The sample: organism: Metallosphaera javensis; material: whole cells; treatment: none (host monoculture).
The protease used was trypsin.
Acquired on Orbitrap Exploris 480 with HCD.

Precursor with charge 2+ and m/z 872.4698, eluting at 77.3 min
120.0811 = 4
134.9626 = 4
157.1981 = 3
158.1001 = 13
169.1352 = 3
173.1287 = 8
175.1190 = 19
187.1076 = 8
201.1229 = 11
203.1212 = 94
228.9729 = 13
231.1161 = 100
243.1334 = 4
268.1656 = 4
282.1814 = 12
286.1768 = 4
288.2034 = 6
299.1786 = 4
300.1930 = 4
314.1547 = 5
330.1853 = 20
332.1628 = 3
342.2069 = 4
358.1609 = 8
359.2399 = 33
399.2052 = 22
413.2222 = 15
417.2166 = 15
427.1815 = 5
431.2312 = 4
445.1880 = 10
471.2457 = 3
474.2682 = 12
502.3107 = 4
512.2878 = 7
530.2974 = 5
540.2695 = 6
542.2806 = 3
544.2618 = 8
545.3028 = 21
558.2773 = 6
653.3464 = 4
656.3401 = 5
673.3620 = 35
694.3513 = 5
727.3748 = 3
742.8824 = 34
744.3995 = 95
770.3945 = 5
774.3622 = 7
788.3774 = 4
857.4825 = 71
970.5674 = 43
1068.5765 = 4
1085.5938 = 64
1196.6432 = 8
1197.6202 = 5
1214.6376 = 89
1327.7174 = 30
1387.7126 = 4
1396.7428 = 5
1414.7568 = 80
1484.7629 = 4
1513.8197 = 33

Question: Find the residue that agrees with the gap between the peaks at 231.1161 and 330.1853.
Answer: The spacing comes out at 99.0692. That corresponds to valine (V), residue mass 99.0684.

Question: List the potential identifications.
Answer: {"MVVSLEDLLAQADALR": "99%"}

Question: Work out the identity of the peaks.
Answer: y(1) at 175.12 | y(2) at 288.20 | y(3) at 359.24 | y(4) at 474.27 | y(5) at 545.30 | y(6) at 673.36 | y(7) at 744.40 | y(8) at 857.48 | y(9) at 970.57 | y(10) at 1085.59 | y(11) at 1214.64 | y(12) at 1327.72 | y(13) at 1414.76 | y(14) at 1513.82 | b(2) at 231.12 | b(3) at 330.19 | b(4) at 417.22 | b(5) at 530.30 | b(7) at 774.36 | y(6)-NH3 at 656.34 | y(7)-NH3 at 727.37 | y(10)-NH3 at 1068.58 | y(11)-NH3 at 1197.62 | y(13)-H2O at 1396.74 | b(4)-H2O at 399.21 | b(5)-H2O at 512.29 | a(2) at 203.12 | int. SL-CO at 173.13 | int. VS at 187.11 | int. SL at 201.12 | int. LE at 243.13 | int. VVS-H2O at 268.17 | int. VSL-H2O at 282.18 | int. VVS at 286.18 | int. VSL at 300.19 | int. LED at 358.16 | int. LEDL at 471.25

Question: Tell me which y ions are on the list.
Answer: y1, y2, y3, y4, y5, y6, y7, y8, y9, y10, y11, y12, y13 and y14.